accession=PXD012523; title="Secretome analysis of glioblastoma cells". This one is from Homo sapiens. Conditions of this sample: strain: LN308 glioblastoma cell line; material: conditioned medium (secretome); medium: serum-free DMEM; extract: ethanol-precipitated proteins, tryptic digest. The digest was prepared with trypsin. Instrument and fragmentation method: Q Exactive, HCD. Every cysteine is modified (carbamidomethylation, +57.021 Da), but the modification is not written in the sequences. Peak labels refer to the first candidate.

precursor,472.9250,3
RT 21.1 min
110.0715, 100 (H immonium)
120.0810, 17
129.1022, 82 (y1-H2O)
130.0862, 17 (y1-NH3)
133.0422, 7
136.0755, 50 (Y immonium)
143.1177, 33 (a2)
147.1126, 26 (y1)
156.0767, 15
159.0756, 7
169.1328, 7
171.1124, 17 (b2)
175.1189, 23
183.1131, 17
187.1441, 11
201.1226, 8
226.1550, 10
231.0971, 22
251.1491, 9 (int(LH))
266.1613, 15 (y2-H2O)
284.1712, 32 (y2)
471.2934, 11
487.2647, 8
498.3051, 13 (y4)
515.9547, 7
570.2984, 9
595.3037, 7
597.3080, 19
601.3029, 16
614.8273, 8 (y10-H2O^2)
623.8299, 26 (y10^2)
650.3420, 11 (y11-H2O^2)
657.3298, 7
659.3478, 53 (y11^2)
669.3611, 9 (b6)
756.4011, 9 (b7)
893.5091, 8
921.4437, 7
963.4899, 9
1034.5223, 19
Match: VALRNDSYTLHK, probability 99%
Formula: C62H101N19O19
Mass error: +0.7 ppm
Intensity explained: 65%
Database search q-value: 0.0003
Taxon: Homo sapiens